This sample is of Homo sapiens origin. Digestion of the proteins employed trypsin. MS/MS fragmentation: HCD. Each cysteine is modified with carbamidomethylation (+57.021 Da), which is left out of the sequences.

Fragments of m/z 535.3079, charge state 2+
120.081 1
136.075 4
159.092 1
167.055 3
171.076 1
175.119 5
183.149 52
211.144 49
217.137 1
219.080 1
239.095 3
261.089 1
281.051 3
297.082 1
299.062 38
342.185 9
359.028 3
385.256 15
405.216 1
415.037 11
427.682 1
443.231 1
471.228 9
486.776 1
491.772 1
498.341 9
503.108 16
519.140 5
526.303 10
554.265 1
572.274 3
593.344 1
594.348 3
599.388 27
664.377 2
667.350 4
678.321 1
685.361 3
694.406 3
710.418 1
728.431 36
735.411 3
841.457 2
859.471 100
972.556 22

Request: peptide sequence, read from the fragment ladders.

The uncharged mass of the precursor at m/z 535.3079 (2+) is 1068.601 Da.

From a start of water plus a proton (19.018), the y ions read from the C-terminal end:
y1 175.119: +156.101 = R
y3 385.256: +210.137 = perhaps L/I + P (order unknown)
y4 498.341: +113.085 = L/I
y5 599.388: +101.047 = T
y6 728.431: +129.043 = maybe E
y7 859.471: +131.040 = M
y8 972.556: +113.085 = L/I
The last y ion falls 97.05 short of MH+, which corresponds to P

Stepping through the b ions from the N-terminus, beginning from a proton (1.007):
b2 211.144: +210.137 = perhaps L/I + P (order unknown)
b3 342.185: +131.041 = M
b4 471.228: +129.043 = maybe E
b5 572.274: +101.046 = T
b6 685.361: +113.087 = L/I
How far from the last b ion to MH+ minus water? 366.24 = a stretch that the mass alone does not identify

What the steps support is PLM<129.043>TL<210.137>R; they leave the rest open. Any L could be I.

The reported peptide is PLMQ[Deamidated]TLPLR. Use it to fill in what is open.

129.043 Da is Q[Deamidated], whose residues add up to 129.043.
210.137 Da is PL, whose residues add up to 210.137.
Peptide mass: 1068.600 Da (calculated).

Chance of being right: 0.99
Assigned peaks: 175.12 = y1+, 183.15 = a2+, 211.14 = b2+, 261.09 = internal MQ[Deamidated], 342.19 = b3+, 385.26 = y3+, 443.23 = a4+, 471.23 = b4+, 498.34 = y4+, 526.30 = precursor-H2O++, 554.27 = b5-H2O+, 572.27 = b5+, 599.39 = y5+, 667.35 = b6-H2O+, 685.36 = b6+, 710.42 = y6-H2O+, 728.43 = y6+, 841.46 = y7-H2O+, 859.47 = y7+, 972.56 = y8+